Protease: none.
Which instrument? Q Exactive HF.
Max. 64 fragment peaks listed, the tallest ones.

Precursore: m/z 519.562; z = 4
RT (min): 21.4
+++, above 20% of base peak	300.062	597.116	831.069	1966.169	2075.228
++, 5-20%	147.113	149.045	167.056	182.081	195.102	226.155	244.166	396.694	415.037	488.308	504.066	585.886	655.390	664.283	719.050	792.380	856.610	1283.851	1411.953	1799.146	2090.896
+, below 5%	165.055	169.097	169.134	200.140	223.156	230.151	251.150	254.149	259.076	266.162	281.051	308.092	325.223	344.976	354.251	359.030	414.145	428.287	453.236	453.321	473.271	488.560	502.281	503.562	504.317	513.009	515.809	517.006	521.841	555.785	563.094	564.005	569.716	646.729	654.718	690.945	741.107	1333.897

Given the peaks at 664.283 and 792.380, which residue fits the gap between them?
The interval measures 128.097 and matches lysine (K), residue mass 128.095.

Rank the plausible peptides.
M[Oxidation]EHIHKLKADKARKKLL, probability 99%

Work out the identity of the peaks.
{"p+": 2075.228, "y11+": 1283.851, "y7+": 856.610, "y15+": 1799.146, "y12+": 1411.953, "y10++": 585.886, "b6++": 396.694, "b5+": 664.283, "b6+": 792.380, "b2-H2O+": 259.076, "b7++": 453.236, "b3+": 414.145, "p-CH4SO++++": 503.562, "y9++": 521.841, "y13+++": 517.006}

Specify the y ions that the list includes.
y7, y9, y10, y11, y12, y13 and y15.